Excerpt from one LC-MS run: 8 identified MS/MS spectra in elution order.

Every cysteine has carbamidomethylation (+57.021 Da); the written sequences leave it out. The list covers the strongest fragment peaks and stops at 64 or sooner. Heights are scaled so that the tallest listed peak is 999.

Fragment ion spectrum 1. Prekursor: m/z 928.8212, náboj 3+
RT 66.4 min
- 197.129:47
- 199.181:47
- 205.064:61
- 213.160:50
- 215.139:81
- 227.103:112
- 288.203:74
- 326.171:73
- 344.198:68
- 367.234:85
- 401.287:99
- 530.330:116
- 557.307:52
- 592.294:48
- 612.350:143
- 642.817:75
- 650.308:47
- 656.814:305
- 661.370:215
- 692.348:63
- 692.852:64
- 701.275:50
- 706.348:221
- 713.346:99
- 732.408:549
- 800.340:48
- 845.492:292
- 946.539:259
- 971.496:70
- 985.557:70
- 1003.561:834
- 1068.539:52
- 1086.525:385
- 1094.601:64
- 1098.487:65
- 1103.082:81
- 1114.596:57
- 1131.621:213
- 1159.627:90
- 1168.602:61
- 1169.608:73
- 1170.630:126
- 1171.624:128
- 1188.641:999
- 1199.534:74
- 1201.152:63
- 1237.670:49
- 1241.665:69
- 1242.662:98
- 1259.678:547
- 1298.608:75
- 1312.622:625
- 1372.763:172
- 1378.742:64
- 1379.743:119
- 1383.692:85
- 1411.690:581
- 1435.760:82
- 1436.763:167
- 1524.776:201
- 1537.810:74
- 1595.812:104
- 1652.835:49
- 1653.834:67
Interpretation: LTFIHPFDDPEVIAGQGTIAMEILR at M+1
Certainty: 0.99
PTMs: none
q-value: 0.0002
Neutral mass: 2783.442 Da (M+1 peak)
Assigned peaks:
  288.203 y2 +LR
  401.287 y3 +I
  530.330 y4 +E
  661.370 y5 +M
  732.408 y6 +A
  845.492 y7 +I
  946.539 y8 +T
  1003.561 y9 +G
  1131.621 y10 +Q
  1188.641 y11 +G
  1259.678 y12 +A
  1372.763 y13 +I
  215.139 b2 +LT
  612.350 b5 +FIH
  971.496 b8 +PFD
  1086.525 b9 +D
  592.294 b10 2+ +P
  1312.622 b11 +E
  656.814 b11 2+
  1411.690 b12 +V
  706.348 b12 2+
  1524.776 b13 +I
  1595.812 b14 +A
  1652.835 b15 +G
  985.557 y9-H2O
  1114.596 y10-NH3
  557.307 y10-H2O 2+
  1170.630 y11-H2O
  1171.624 y11-NH3
  1241.665 y12-H2O
  1242.662 y12-NH3
  197.129 b2-H2O
  344.198 b3-H2O
  1383.692 a12
  213.160 internal VI
  227.103 internal PE
  326.171 internal PEV
  701.275 internal PFDDPE
  1653.834 b15 M+1

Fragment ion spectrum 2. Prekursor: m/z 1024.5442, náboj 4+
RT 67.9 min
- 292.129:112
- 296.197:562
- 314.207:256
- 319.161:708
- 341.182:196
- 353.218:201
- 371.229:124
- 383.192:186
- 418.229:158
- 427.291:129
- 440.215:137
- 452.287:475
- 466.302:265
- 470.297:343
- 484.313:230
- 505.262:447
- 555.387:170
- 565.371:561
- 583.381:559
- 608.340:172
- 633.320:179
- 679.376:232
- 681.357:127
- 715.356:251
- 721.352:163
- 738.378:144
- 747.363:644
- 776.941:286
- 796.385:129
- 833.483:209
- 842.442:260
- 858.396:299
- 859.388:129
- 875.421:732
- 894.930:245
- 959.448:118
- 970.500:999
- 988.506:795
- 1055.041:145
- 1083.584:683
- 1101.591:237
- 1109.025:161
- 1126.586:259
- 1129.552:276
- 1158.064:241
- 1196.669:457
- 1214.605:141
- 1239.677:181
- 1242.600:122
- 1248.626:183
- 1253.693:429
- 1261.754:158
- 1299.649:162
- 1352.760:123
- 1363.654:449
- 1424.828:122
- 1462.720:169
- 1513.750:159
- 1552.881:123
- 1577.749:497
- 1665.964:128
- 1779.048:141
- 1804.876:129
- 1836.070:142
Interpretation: ITVLGVPDKPGIAYQILGPVADANIDVDM[Oxidation]IIQNQSVDGK at M+2
Certainty: 0.99
PTMs: oxidation on M29
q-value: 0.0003
Neutral mass: 4094.148 Da (M+2 peak)
Assigned peaks:
  319.161 y3 +DGK
  418.229 y4 +V
  505.262 y5 +S
  633.320 y6 +Q
  747.363 y7 +N
  875.421 y8 +Q
  988.506 y9 +I
  1101.591 y10 +I
  1248.626 y11 +M[Oxidation]
  1363.654 y12 +D
  1462.720 y13 +V
  1577.749 y14 +D
  1804.876 y16 +NI
  1129.552 y21 2+
  1158.064 y22 2+ +G
  1214.605 y23 2+ +L
  314.207 b3 +ITV
  427.291 b4 +L
  484.313 b5 +G
  583.381 b6 +V
  1261.754 b13
  1424.828 b14 +Y
  1552.881 b15 +Q
  776.941 b15 2+
  1665.964 b16 +I
  833.483 b16 2+
  1779.048 b17 +L
  1836.070 b18 +G
  858.396 y8-NH3
  970.500 y9-H2O
  1083.584 y10-H2O
  1299.649 y12-CH4SO
  1513.750 y14-CH4SO
  296.197 b3-H2O
  466.302 b5-H2O
  565.371 b6-H2O
  555.387 a6
  292.129 internal YQ
  341.182 internal PDK
  371.229 internal TVLG
  383.192 internal PVAD
  608.340 internal PDKPGI

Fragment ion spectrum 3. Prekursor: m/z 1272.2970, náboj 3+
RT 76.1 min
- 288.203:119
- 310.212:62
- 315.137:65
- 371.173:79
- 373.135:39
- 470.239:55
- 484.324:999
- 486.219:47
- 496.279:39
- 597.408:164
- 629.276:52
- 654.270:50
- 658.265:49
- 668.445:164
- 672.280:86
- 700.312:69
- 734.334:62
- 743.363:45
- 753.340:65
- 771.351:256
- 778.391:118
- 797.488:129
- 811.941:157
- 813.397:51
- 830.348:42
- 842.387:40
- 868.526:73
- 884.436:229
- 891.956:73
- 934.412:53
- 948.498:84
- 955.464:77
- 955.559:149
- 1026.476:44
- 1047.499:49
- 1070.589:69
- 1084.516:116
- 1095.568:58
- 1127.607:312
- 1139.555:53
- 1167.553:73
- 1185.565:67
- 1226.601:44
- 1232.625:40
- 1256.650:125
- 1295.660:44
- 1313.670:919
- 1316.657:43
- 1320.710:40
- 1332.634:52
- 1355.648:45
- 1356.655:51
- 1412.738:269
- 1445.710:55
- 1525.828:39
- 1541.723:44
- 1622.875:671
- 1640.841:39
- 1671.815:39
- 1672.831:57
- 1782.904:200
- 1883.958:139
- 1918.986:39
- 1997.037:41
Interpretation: AAALDN[Deamidated]DVIAETFIDGAELTCPIVGEGDSAEALPVIR at M+1
Certainty: 0.90
PTMs: deamidation on N6
Neutral mass: 3813.869 Da (M+1 peak)
Assigned peaks:
  288.203 y2 +IR
  484.324 y4 +PV
  597.408 y5 +L
  668.445 y6 +A
  797.488 y7 +E
  868.526 y8 +A
  955.559 y9 +S
  1070.589 y10 +D
  1127.607 y11 +G
  1256.650 y12 +E
  1313.670 y13 +G
  1412.738 y14 +V
  1525.828 y15 +I
  1622.875 y16 +P
  811.941 y16 2+
  1782.904 y17 +C
  891.956 y17 2+
  1883.958 y18 +T
  1997.037 y19 +L
  672.280 b7
  771.351 b8 +V
  884.436 b9 +I
  955.464 b10 +A
  1084.516 b11 +E
  1185.565 b12 +T
  1332.634 b13 +F
  1445.710 b14 +I
  1295.660 y13-H2O
  1232.625 y24-H2O 2+
  654.270 b7-H2O
  753.340 b8-H2O
  1167.553 b12-H2O
  310.212 internal PIV
  371.173 internal CPI
  373.135 internal DGAE
  496.279 internal PIVGE

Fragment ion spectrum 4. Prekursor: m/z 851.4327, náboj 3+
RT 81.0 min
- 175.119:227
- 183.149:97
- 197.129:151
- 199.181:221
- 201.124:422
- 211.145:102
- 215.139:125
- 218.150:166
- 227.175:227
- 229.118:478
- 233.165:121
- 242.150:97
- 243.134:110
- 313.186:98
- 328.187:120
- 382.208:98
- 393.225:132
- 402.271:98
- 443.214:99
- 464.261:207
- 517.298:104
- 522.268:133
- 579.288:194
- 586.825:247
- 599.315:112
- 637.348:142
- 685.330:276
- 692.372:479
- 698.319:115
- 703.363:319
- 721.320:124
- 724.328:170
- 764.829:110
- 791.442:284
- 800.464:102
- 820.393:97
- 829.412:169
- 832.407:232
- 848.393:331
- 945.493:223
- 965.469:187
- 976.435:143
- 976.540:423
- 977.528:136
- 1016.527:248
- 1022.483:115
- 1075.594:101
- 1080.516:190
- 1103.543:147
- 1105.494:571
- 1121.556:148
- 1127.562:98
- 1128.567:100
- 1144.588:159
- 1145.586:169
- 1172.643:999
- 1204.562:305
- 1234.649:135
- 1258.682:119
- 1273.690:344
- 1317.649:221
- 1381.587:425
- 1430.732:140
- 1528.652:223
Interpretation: LLVDEFGM[Oxidation]TVLLVEQYYEFAR at M+1
Certainty: 0.99
PTMs: oxidation on M8
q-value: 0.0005
Neutral mass: 2551.276 Da (M+1 peak)
Assigned peaks:
  175.119 y1 +R
  393.225 y3 +FA
  522.268 y4 +E
  685.330 y5 +Y
  848.393 y6 +Y
  1105.494 y8 +EQ
  1204.562 y9 +V
  1317.649 y10 +L
  1430.732 y11 +L
  227.175 b2 +LL
  1022.483 b9
  1121.556 b10 +V
  1234.649 b11 +L
  1103.543 b10-H2O
  199.181 a2
  328.187 internal LVD

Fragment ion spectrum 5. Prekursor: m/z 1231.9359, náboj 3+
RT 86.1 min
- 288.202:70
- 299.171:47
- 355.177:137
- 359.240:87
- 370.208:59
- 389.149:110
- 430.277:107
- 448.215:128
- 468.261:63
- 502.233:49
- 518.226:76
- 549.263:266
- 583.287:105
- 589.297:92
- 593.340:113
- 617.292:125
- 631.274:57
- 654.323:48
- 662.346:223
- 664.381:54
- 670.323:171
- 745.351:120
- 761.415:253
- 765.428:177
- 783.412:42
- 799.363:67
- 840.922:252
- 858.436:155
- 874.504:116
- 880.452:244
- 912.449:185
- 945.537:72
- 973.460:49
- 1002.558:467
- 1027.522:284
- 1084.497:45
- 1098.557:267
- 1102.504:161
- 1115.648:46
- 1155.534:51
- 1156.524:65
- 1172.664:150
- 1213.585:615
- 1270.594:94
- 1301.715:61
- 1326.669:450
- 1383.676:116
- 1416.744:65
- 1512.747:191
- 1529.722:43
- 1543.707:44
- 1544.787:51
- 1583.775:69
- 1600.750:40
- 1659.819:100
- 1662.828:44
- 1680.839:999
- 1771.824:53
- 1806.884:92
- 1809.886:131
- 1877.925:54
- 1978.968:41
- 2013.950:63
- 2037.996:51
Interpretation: GIEW[Dioxidation]VQIDEPALCLDLEPAWLDAFDTAYAALR
Certainty: 0.85
Other candidates: something else (0.15)
PTMs: dioxidation on W4
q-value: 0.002
Neutral mass: 3692.786 Da
Assigned peaks:
  288.202 y2 +LR
  359.240 y3 +A
  430.277 y4 +A
  593.340 y5 +Y
  664.381 y6 +A
  765.428 y7 +T
  880.452 y8 +D
  1027.522 y9 +F
  1098.557 y10 +A
  1213.585 y11 +D
  1326.669 y12 +L
  1512.747 y13 +W
  1583.775 y14 +A
  1680.839 y15 +P
  840.922 y15 2+
  1809.886 y16 +E
  2037.996 y18 +DL
  518.226 b4
  617.292 b5 +V
  745.351 b6 +Q
  858.436 b7 +I
  973.460 b8 +D
  1102.504 b9 +E
  1270.594 b11 +PA
  1383.676 b12 +L
  1543.707 b13 +C
  1771.824 b15 +LD
  2013.950 b17 +LE
  1662.828 y15-H2O
  1084.497 b9-H2O
  589.297 a5
  355.177 internal PAW
  389.149 internal CLD
  468.261 internal PAWL
  502.233 internal LCLD
  583.287 internal PAWLD
  654.323 internal PAWLDA
  670.323 internal PALCLD

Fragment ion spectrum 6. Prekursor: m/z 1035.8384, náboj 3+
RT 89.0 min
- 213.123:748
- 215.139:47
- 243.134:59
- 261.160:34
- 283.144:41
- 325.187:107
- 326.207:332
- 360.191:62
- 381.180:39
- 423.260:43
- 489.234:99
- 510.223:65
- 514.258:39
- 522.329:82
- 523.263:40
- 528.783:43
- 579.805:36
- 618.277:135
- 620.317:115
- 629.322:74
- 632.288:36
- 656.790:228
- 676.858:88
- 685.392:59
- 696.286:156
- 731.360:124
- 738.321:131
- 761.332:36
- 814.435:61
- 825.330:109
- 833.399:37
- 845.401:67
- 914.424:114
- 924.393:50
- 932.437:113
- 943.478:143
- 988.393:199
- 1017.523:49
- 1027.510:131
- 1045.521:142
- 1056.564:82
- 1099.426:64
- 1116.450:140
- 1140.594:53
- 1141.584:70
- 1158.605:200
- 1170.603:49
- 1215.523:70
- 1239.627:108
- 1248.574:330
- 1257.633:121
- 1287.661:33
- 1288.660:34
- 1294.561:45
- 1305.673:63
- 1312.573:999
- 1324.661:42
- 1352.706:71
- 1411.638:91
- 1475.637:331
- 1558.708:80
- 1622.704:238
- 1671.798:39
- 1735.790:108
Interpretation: [Delta:H(2)C(2)]-SVLPVYEELNSLLFYPVQYEGEEM[Oxidation]SK
Certainty: 0.85
Other candidates: something else (0.15)
PTMs: an acetaldehyde adduct on the N-terminus and oxidation on M24
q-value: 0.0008
Neutral mass: 3104.493 Da
Assigned peaks:
  381.180 y3 +M[Oxidation]SK
  510.223 y4 +E
  696.286 y6 +GE
  825.330 y7 +E
  988.393 y8 +Y
  1116.450 y9 +Q
  1215.523 y10 +V
  1312.573 y11 +P
  656.790 y11 2+
  1475.637 y12 +Y
  738.321 y12 2+
  1622.704 y13 +F
  1735.790 y14 +L
  213.123 b2 +[Delta:H(2)C(2)]-SV
  326.207 b3 +L
  423.260 b4 +P
  522.329 b5 +V
  685.392 b6 +Y
  814.435 b7 +E
  943.478 b8 +E
  1056.564 b9 +L
  1170.603 b10 +N
  1257.633 b11 +S
  632.288 y6-CH4SO
  761.332 y7-CH4SO
  924.393 y8-CH4SO
  1099.426 y9-NH3
  1248.574 y11-CH4SO
  1294.561 y11-H2O
  1411.638 y12-CH4SO
  1558.708 y13-CH4SO
  1671.798 y14-CH4SO
  1239.627 b11-H2O
  1352.706 b12-H2O
  215.139 internal EL-CO
  243.134 internal EL
  261.160 internal LF
  325.187 internal PVQ
  360.191 internal PVY
  489.234 internal PVYE
  618.277 internal PVYEE
  731.360 internal PVYEEL

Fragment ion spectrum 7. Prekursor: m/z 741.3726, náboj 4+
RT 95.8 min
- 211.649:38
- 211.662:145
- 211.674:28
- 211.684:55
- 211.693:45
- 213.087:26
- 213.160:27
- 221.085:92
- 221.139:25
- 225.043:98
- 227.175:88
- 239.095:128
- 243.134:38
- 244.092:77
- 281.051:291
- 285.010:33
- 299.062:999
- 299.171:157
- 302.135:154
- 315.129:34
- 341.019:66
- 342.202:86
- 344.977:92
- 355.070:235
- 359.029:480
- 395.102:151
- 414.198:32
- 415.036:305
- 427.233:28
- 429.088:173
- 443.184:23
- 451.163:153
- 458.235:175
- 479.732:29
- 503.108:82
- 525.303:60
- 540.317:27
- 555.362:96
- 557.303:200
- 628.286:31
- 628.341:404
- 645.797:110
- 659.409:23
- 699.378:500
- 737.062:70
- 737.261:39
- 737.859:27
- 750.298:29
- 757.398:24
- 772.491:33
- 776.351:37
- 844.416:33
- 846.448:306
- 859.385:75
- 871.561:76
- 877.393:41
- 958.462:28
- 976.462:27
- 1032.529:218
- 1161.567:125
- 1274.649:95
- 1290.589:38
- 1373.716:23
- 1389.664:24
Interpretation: LLDTSDMTVDQAVAQVLEWFAAVRPDA at M+1
Certainty: 0.99
PTMs: none
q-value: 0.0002
Neutral mass: 2961.461 Da (M+1 peak)
Assigned peaks:
  302.135 y3 +PDA
  458.235 y4 +R
  557.303 y5 +V
  628.341 y6 +A
  699.378 y7 +A
  846.448 y8 +F
  1032.529 y9 +W
  1161.567 y10 +E
  1274.649 y11 +L
  1373.716 y12 +V
  227.175 b2 +LL
  342.202 b3 +D
  776.351 b7
  877.393 b8 +T
  976.462 b9 +V
  1290.589 b12 +DQA
  1389.664 b13 +V
  859.385 b8-H2O
  958.462 b9-H2O
  299.171 internal QAV
  315.129 internal DQA
  414.198 internal VDQA

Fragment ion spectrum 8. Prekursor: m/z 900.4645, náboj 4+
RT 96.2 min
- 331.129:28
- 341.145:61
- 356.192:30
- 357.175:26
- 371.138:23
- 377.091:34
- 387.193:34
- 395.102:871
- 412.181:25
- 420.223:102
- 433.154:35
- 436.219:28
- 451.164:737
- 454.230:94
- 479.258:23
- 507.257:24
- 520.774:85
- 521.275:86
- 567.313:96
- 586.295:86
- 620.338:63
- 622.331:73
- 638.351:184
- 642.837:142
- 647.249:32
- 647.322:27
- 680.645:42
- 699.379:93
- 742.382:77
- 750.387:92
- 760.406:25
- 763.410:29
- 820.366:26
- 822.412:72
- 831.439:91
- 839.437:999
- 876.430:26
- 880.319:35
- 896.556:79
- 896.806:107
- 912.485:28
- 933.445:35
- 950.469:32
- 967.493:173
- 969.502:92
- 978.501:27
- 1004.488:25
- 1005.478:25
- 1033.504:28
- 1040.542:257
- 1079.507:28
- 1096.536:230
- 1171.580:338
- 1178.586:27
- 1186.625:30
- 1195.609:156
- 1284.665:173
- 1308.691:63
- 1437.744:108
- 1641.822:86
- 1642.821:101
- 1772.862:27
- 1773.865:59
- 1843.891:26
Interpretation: GPADLLAPAYAMLLAGVQAMGFEIVEQPPREAAQA at M+3
Certainty: 0.99
PTMs: none
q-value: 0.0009
Neutral mass: 3597.829 Da (M+3 peak)
Assigned peaks:
  742.382 y7
  839.437 y8 +P
  420.223 y8 2+
  967.493 y9 +Q
  1096.536 y10 +E
  1195.609 y11 +V
  1308.691 y12 +I
  1437.744 y13 +E
  1641.822 y15 +GF
  1772.862 y16 +M
  1843.891 y17 +A
  341.145 b4
  454.230 b5 +L
  567.313 b6 +L
  638.351 b7 +A
  969.502 b10 +PAY
  1040.542 b11 +A
  1171.580 b12 +M
  1284.665 b13 +L
  822.412 y8-NH3
  950.469 y9-NH3
  1079.507 y10-NH3
  1178.586 y11-NH3
  436.219 b5-H2O
  620.338 b7-H2O
  356.192 internal AGVQ
  357.175 internal VEQ
  622.331 internal PPREAA
  647.322 internal PAYAML
  1642.821 y15 M+1
  1773.865 y16 M+1

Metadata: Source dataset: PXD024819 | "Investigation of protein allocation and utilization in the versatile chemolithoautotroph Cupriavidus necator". The sample originates from Cupriavidus necator H16. The sample: strain: H16 (DSM 428); genome: GCA_000009285.2; material: whole cells; setting: chemostat steady state; medium: minimal medium, ammonium limitation (fructose carbon source); dilution rate: 0.25 per hour. Protease used: trypsin. Instrument = Q Exactive HF; fragmentation = HCD.